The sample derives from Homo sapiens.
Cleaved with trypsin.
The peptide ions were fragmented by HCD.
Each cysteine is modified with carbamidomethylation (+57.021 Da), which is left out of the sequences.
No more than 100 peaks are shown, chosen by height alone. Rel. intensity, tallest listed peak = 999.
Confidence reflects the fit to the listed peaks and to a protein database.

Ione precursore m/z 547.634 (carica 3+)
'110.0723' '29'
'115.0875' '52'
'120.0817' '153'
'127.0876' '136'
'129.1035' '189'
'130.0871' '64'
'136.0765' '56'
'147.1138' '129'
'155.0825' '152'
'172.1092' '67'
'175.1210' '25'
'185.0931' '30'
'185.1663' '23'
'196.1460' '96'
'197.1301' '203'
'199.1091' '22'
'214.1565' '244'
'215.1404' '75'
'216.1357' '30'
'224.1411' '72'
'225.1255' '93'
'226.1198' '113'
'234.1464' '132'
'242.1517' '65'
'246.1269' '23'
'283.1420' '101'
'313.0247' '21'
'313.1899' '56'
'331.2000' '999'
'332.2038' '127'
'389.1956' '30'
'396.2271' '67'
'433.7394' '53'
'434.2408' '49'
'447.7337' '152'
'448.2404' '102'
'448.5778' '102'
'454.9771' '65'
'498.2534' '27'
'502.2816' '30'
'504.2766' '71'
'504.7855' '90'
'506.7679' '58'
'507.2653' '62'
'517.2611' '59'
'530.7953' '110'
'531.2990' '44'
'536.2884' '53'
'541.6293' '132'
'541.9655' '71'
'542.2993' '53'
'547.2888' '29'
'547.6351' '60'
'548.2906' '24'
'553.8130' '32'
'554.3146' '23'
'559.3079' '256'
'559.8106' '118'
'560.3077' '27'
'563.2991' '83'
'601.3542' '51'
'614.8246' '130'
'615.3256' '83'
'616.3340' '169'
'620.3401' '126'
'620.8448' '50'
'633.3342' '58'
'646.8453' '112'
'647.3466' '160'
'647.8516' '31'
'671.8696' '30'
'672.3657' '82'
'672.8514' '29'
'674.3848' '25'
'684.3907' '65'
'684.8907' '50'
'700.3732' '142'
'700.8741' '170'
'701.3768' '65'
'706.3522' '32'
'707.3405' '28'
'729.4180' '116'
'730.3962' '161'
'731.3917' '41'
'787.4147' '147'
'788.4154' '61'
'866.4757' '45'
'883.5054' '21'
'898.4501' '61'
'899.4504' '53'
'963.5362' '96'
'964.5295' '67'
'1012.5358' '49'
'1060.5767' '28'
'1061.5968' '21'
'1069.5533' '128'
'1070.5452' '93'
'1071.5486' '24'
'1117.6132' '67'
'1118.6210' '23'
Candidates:
1) QLGPQGPPHLVADPSK, probability 99%
Modifications: none
Elemental formula: C73H117N21O22
Monoisotopic mass: 1639.8682 Da
Bond coverage: 13 of 15
Organism: Homo sapiens
Observed mass: 1639.880 Da
Residues whose order the peaks leave open: Q1-L2, A12-D13
Interpreted peaks: y3 331.20 | y11 2+ 559.31 | a2 214.16 | y1-H2O 129.10 | y14 2+ M+1 700.87 | y6 616.33 | b13-NH3 2+ 647.35 | int GP 155.08 | b9-H2O 2+ 447.73 | y14 2+ 700.37 | int GP-CO 127.09 | prec-H2O 3+ 541.63 | y2 234.15 | y12-NH3 2+ 614.82 | y1 147.11 | y3 M+1 332.20 | y11 2+ M+1 559.81 | y7 729.42 | int PQ 226.12 | b13-H2O 2+ 646.85 | y10 2+ 530.80 | int GPQ 283.14 | y9 963.54 | b2-NH3 225.13 | b6-H2O 563.30 | y12-NH3 2+ M+1 615.33 | b2-H2O 224.14 | prec-H2O 3+ M+1 541.97 | b10-H2O 2+ 504.28 | b4 396.23 | y11 1117.61 | y14 2+ M+2 701.38 | b2 242.15 | y1-NH3 130.09 | b5-NH3 507.27 | prec 3+ 547.64 | y5 517.26 | y3-H2O 313.19 | prec-H2O 3+ M+2 542.30 | y8 2+ 433.74 | y8 2+ M+1 434.24 | y8 866.48 | y10 2+ M+1 531.30 | b11-H2O 2+ 553.81 | b13-NH3 2+ M+1 647.85 | y13 2+ 671.87 | int GPPH 389.20 | int PS 185.09 | y2-H2O 216.14 | immonium H 110.07 | y10 1060.58 | y11 2+ M+2 560.31 | b11-H2O 2+ M+1 554.31 | y11 M+1 1118.62